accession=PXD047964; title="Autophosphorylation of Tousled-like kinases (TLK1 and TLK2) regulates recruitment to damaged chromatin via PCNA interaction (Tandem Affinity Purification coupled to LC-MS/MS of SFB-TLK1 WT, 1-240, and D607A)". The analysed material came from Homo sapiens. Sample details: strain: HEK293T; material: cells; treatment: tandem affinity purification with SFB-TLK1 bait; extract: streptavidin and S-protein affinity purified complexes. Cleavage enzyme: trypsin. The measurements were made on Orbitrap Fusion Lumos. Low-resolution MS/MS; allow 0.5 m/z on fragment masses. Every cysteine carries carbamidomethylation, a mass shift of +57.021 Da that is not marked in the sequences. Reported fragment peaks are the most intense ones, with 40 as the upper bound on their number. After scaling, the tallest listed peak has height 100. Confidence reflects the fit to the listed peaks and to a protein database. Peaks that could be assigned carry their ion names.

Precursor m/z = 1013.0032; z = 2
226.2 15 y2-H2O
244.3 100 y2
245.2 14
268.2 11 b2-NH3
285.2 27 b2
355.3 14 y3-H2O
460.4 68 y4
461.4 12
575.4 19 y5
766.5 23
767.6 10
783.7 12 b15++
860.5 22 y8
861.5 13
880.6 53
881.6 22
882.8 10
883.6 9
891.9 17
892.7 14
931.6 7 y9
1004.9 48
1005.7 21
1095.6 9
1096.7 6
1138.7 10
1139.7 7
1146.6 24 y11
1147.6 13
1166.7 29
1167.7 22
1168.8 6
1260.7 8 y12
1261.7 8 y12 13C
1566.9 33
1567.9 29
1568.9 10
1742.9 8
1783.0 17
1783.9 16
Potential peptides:
1. RKPPTANNSQAPSTN[+0.9840]SEPK (0.85)
Molecular formula: C83H137N27O32
Theoretical neutral mass: 2023.9923 Da
Precursor mass error: -0.2 ppm
Share of listed intensity explained: 41%
Bond coverage: 8 of 18
Protein match: Serine/threonine-protein kinase tousled-like 1 (TLK1, Q9UKI8)
Residues: 349-367
Residues whose order the peaks leave open: R1-K2, P3-N7, S9-Q10, P12-T14, S16-E17, P18-K19